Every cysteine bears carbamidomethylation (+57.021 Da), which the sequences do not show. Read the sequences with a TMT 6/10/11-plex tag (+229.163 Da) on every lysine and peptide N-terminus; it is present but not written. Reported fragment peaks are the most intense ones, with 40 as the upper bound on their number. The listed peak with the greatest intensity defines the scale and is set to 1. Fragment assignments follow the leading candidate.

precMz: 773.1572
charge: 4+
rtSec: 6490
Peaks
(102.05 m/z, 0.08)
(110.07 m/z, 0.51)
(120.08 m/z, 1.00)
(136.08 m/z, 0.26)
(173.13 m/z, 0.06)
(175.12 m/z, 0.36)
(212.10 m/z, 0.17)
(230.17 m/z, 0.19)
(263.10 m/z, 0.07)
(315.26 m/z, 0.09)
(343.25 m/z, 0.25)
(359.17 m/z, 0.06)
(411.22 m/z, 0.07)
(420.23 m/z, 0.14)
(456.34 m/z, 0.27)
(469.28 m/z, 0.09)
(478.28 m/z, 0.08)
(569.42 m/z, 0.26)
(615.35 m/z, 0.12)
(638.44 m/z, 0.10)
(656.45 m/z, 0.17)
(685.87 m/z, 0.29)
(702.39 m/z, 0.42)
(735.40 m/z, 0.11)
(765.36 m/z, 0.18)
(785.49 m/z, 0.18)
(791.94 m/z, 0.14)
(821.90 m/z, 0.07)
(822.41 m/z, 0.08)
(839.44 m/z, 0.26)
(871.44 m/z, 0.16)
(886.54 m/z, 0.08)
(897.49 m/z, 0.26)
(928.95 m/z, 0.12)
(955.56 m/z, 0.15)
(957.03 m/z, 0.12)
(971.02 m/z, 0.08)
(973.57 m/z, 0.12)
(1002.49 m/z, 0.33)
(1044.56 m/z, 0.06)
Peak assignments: no assignments
Putative peptide: unassigned

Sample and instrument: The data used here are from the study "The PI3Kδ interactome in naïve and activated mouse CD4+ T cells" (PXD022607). The sample was prepared from Mus musculus. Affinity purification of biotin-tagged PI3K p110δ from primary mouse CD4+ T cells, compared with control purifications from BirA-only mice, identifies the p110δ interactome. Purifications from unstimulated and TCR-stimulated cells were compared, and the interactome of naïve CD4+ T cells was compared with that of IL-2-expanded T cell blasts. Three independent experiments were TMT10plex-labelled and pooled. Sample details: material: CD4+ T cell blasts; extract: streptavidin affinity purification; mixed: p110δ-AviTag vs control pull-down, unstimulated vs TCR-stimulated. The sample was digested using trypsin. Tandem mass spectra were obtained on Q Exactive Plus by means of HCD fragmentation.